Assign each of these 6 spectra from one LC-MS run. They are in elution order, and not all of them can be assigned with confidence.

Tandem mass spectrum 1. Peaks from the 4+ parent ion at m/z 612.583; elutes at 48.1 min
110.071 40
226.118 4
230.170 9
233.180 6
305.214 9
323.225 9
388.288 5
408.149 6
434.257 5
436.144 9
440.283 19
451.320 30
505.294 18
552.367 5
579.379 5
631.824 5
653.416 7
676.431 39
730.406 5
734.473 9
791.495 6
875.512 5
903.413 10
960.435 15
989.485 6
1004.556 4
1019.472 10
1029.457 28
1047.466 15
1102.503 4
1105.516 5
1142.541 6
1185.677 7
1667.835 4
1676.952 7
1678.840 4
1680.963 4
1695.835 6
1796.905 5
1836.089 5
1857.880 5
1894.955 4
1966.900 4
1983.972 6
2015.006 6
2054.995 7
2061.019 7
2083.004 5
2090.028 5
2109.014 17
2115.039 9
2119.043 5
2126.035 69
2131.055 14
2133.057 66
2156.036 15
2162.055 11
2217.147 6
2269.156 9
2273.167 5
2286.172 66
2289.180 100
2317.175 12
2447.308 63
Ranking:
1) (+304.21)-GEFK(+304.21)DEEETVTTK(+304.21), carrying a sodium ion in place of a proton (+21.982 Da) at an undetermined site (40%)
Annotation: {"305.214": "cleaved tag", "451.320": "y1", "552.367": "y2", "631.824": "y8 2+", "653.416": "y3", "734.473": "y4-H2O", "1004.556": "y6", "1185.677": "b5", "1667.835": "a9", "1695.835": "b9", "2447.308": "parent"}

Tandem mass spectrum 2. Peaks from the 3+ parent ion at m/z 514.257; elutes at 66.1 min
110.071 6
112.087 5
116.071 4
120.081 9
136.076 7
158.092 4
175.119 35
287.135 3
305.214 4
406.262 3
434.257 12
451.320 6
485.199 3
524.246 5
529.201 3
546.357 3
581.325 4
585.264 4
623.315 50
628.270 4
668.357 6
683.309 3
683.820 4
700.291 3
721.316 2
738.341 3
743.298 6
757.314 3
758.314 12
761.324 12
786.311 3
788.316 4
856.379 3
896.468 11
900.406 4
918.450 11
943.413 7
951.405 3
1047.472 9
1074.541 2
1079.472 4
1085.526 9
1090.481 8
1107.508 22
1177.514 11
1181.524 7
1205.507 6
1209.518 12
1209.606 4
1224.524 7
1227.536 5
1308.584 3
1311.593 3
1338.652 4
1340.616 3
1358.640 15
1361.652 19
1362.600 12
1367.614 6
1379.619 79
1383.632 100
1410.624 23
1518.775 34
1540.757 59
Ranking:
1) (+304.21)-EFSIDVGYER + a sodium ion in place of a proton (+21.982 Da) (site open) (90%)
From protein: Actin-related protein 3 (Actr3, Q4V7C7)
Annotation: {"112.087": "immonium R-NH3", "120.081": "immonium F", "136.076": "immonium Y", "158.092": "y1-NH3", "175.119": "y1", "287.135": "y2-NH3", "305.214": "cleaved tag", "406.262": "a1", "434.257": "b1", "485.199": "internal-FSID(+21.98)", "524.246": "y4", "581.325": "b2", "623.315": "y5", "668.357": "b3", "743.298": "y6-NH3", "856.379": "y7-NH3", "918.450": "b5", "943.413": "y8-NH3", "1074.541": "b7", "1090.481": "y9-NH3", "1107.508": "y9", "1540.757": "parent"}

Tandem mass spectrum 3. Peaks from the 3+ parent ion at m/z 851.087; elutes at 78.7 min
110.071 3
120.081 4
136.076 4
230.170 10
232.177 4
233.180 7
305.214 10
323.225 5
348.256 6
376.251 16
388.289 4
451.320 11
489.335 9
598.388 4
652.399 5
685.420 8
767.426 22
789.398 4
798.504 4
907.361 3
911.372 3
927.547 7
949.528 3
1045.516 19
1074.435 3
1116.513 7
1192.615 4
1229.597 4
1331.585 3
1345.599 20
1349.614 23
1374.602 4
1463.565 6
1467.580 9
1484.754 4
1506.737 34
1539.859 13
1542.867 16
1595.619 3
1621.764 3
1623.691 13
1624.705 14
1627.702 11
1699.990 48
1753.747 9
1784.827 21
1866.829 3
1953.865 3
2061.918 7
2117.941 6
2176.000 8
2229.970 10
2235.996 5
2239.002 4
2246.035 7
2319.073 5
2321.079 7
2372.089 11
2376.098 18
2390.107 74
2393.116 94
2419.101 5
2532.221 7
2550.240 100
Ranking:
1) (+304.21)-ALYDYDGQEQDELSFK(+304.21) + a sodium ion in place of a proton (+21.982 Da) (site open) (90%)
From protein: Protein kinase C and casein kinase substrate in neurons protein 1 (Pacsin1, Q9Z0W5)
Annotation: {"120.081": "immonium F", "136.076": "immonium Y", "305.214": "cleaved tag", "348.256": "a1", "376.251": "b1", "451.320": "y1", "489.335": "b2", "598.388": "y2", "652.399": "b3", "685.420": "y3", "767.426": "b4", "798.504": "y4", "927.547": "y5", "1045.516": "b6", "1192.615": "y7", "1506.737": "y10", "1621.764": "y11", "1624.705": "b11", "1753.747": "b12", "1784.827": "y12", "1866.829": "b13", "1953.865": "b14", "2176.000": "y15"}

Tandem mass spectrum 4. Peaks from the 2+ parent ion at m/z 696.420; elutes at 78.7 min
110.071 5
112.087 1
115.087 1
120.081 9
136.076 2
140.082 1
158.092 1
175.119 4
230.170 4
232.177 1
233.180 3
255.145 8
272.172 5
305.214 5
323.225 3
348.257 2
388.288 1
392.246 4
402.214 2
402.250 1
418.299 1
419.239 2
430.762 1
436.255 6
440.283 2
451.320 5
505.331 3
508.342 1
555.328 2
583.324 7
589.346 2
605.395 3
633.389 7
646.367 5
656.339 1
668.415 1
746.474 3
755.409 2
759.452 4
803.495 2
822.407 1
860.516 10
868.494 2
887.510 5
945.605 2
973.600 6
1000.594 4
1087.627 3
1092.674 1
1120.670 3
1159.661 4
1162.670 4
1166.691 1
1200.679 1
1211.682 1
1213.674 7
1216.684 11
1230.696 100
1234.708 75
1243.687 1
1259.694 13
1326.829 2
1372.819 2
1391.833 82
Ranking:
1) (+304.21)-SIQIGGLFPR (99%)
Theoretical neutral mass: 1390.8257 Da
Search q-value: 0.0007
From protein: Glutamate receptor 2 (Gria2, P19491)
Order taken from the database: none
Annotation: {"112.087": "immonium R-NH3", "120.081": "immonium F", "158.092": "y1-NH3", "175.119": "y1", "255.145": "y2-NH3", "272.172": "y2", "305.214": "cleaved tag", "392.246": "b1", "402.214": "y3-NH3", "419.239": "y3", "505.331": "b2", "589.346": "y5", "605.395": "a3", "633.389": "b3", "646.367": "y6", "746.474": "b4", "759.452": "y7", "803.495": "b5", "860.516": "b6", "887.510": "y8", "945.605": "a7", "973.600": "b7", "1000.594": "y9", "1092.674": "a8", "1120.670": "b8", "1391.833": "parent"}

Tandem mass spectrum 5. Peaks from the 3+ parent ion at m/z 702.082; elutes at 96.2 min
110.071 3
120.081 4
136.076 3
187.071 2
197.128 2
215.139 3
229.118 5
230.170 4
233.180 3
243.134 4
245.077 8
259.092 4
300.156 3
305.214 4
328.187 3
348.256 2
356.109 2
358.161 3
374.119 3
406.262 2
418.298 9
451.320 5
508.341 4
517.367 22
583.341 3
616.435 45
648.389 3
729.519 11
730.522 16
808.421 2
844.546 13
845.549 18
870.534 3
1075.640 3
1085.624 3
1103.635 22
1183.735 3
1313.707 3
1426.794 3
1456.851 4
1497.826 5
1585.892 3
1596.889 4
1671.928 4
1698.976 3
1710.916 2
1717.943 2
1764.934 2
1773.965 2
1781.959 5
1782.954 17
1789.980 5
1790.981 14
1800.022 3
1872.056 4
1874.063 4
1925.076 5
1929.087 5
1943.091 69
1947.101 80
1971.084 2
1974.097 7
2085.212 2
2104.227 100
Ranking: no peptide assigned

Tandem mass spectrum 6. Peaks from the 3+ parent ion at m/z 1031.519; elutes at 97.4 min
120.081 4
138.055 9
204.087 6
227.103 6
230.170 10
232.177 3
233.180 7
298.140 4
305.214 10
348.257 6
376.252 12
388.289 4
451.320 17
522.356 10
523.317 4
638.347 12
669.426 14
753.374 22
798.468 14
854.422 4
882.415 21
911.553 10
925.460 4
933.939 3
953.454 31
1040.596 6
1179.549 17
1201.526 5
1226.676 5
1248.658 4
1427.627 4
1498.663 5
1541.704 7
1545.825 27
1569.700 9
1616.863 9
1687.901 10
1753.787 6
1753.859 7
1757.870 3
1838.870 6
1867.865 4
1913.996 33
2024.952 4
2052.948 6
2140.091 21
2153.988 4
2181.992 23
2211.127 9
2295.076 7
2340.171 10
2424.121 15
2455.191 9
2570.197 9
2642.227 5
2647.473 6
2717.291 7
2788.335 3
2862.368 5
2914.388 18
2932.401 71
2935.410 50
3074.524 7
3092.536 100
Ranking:
1) (+304.21)-AFDDEAPEPEAAPSLWEIEFAK(+304.21) + a sodium ion in place of a proton (+21.982 Da) (site open) (90%)
From protein: Small ribosomal subunit protein mS31 (Mrps31, B0BN56)
Annotation: {"120.081": "immonium F", "227.103": "internal-PE", "298.140": "internal-EAP", "305.214": "cleaved tag", "348.257": "a1", "376.252": "b1", "451.320": "y1", "522.356": "y2", "523.317": "b2", "638.347": "b3", "669.426": "y3", "753.374": "b4", "798.468": "y4", "854.422": "a5", "882.415": "b5", "911.553": "y5", "925.460": "a6", "953.454": "b6", "1040.596": "y6", "1179.549": "b8", "1226.676": "y7", "1427.627": "b10", "1498.663": "b11", "1541.704": "a12", "1569.700": "b12", "1753.787": "b14", "1913.996": "y14", "2024.952": "a16", "2052.948": "b16", "2140.091": "y16", "2153.988": "a17", "2181.992": "b17", "2211.127": "y17", "2295.076": "b18", "2340.171": "y18", "2424.121": "b19", "2455.191": "y19", "2642.227": "b21", "2717.291": "y21", "3092.536": "parent"}

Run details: The analysed material came from Rattus norvegicus. Protease: trypsin. Instrument used: Q Exactive HF.